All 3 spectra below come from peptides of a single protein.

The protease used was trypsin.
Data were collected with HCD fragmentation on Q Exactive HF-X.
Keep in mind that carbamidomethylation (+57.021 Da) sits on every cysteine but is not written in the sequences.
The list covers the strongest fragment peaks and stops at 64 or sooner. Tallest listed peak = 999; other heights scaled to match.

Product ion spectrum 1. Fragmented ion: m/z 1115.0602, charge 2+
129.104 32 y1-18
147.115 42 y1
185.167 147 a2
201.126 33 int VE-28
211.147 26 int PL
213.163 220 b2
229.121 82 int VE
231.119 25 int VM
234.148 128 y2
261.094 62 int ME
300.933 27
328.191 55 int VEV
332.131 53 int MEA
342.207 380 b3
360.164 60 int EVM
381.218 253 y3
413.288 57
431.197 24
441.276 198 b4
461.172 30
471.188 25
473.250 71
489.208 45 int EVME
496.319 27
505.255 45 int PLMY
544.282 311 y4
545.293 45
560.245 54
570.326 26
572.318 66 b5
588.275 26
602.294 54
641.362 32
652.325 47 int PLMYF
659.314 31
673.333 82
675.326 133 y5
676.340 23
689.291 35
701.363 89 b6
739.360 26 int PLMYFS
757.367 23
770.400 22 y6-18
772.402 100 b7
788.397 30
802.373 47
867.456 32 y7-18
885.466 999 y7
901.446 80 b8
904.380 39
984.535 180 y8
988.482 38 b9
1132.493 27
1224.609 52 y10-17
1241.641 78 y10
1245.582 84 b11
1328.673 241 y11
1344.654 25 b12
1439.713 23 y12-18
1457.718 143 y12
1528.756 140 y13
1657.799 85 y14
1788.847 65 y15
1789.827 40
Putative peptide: LVEVMEAESQEVPLMYFSK, probability 0.99

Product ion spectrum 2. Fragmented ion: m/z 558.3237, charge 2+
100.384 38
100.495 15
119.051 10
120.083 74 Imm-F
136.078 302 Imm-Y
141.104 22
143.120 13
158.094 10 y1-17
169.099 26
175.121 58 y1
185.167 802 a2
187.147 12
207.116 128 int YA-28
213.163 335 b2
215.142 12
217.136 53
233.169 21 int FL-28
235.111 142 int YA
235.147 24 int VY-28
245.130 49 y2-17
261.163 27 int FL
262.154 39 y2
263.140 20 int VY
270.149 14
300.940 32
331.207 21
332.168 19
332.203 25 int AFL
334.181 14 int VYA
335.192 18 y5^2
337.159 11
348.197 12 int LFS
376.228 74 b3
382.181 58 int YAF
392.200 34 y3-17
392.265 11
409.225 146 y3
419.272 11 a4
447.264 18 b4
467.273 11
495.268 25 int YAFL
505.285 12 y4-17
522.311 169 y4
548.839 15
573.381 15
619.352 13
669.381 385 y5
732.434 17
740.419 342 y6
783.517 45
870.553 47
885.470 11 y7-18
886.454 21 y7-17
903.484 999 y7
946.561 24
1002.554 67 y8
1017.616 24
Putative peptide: LVYAFLFSR, probability 0.99

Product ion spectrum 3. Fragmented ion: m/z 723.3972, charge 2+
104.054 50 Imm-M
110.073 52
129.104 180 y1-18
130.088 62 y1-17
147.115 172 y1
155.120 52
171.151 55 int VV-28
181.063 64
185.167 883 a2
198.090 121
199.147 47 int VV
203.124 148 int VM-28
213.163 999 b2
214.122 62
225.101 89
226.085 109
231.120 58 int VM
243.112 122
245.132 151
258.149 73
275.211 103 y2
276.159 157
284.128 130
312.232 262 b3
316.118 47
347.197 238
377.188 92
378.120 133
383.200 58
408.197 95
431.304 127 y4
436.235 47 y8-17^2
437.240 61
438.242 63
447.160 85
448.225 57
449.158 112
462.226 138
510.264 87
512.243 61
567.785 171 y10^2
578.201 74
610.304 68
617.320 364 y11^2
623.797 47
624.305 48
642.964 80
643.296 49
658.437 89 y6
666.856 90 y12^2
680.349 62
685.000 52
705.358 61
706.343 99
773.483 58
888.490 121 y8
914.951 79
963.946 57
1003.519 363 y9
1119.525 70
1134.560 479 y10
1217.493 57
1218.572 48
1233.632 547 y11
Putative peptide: IVVMDDDNIGVKK, probability 0.99

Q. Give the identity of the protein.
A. Glycosyltransferase (CKN69_00195, A0A7Z8G679, Carnobacterium divergens).

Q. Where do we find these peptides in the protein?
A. IVVMDDDNIGVKK (60-72), LVEVMEAESQEVPLMYFSK (105-123), LVYAFLFSR (263-271).

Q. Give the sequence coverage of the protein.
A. They cover 13% of the protein, 41 of its 306 residues.